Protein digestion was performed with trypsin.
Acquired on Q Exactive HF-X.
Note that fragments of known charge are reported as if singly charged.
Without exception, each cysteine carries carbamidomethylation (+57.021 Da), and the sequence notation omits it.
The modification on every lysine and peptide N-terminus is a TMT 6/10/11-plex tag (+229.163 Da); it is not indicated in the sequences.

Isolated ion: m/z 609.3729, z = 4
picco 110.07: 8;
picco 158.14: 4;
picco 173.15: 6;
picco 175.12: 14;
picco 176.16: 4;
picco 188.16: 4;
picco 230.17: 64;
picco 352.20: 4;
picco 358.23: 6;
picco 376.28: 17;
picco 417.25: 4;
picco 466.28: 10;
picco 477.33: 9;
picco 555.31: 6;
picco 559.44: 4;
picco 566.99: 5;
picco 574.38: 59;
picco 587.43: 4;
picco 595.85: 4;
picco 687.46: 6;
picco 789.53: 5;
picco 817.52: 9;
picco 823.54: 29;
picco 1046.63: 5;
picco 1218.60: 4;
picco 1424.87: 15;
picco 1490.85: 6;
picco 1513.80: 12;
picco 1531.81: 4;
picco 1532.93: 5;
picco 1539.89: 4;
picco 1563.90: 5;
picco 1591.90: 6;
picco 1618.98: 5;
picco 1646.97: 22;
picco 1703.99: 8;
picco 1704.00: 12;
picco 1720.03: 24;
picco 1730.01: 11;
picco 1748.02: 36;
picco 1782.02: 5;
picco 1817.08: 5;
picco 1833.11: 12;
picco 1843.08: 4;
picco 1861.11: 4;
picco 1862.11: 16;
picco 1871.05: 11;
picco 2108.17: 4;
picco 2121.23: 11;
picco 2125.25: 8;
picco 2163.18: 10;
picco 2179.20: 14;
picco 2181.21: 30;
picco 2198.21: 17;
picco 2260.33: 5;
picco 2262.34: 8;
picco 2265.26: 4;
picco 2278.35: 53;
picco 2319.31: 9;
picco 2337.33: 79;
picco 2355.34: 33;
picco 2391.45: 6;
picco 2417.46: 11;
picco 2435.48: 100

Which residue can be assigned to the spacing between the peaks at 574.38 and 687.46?
Observed difference: 113.08. Matching residue: leucine or isoleucine (L/I). Residue mass: 113.08.

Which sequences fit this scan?
KTETQEKNTLPTK (very high, 99%)

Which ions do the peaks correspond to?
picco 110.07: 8 unknown;
picco 158.14: 4 unknown;
picco 173.15: 6 unknown;
picco 175.12: 14 unknown;
picco 176.16: 4 unknown;
picco 188.16: 4 unknown;
picco 230.17: 64 cleaved tag;
picco 352.20: 4 unknown;
picco 358.23: 6 unknown;
picco 376.28: 17 y1;
picco 417.25: 4 unknown;
picco 466.28: 10 unknown;
picco 477.33: 9 y2;
picco 555.31: 6 unknown;
picco 559.44: 4 a1;
picco 566.99: 5 unknown;
picco 574.38: 59 y3;
picco 587.43: 4 b1;
picco 595.85: 4 unknown;
picco 687.46: 6 y4;
picco 789.53: 5 a3;
picco 817.52: 9 b3;
picco 823.54: 29 unknown;
picco 1046.63: 5 b5;
picco 1218.60: 4 unknown;
picco 1424.87: 15 unknown;
picco 1490.85: 6 unknown;
picco 1513.80: 12 unknown;
picco 1531.81: 4 unknown;
picco 1532.93: 5 b7;
picco 1539.89: 4 unknown;
picco 1563.90: 5 unknown;
picco 1591.90: 6 unknown;
picco 1618.98: 5 a8;
picco 1646.97: 22 b8;
picco 1703.99: 8 unknown;
picco 1704.00: 12 unknown;
picco 1720.03: 24 a9;
picco 1730.01: 11 b9-H2O;
picco 1748.02: 36 b9;
picco 1782.02: 5 unknown;
picco 1817.08: 5 unknown;
picco 1833.11: 12 a10;
picco 1843.08: 4 unknown;
picco 1861.11: 4 b10;
picco 1862.11: 16 unknown;
picco 1871.05: 11 unknown;
picco 2108.17: 4 unknown;
picco 2121.23: 11 unknown;
picco 2125.25: 8 unknown;
picco 2163.18: 10 unknown;
picco 2179.20: 14 unknown;
picco 2181.21: 30 unknown;
picco 2198.21: 17 unknown;
picco 2260.33: 5 unknown;
picco 2262.34: 8 unknown;
picco 2265.26: 4 unknown;
picco 2278.35: 53 unknown;
picco 2319.31: 9 unknown;
picco 2337.33: 79 unknown;
picco 2355.34: 33 unknown;
picco 2391.45: 6 unknown;
picco 2417.46: 11 unknown;
picco 2435.48: 100 unknown

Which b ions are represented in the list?
b1, b3, b5, b7, b8, b9 and b10.

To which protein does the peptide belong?
Thymosin beta-10 (TMSB10, P63313), residues 20 to 32.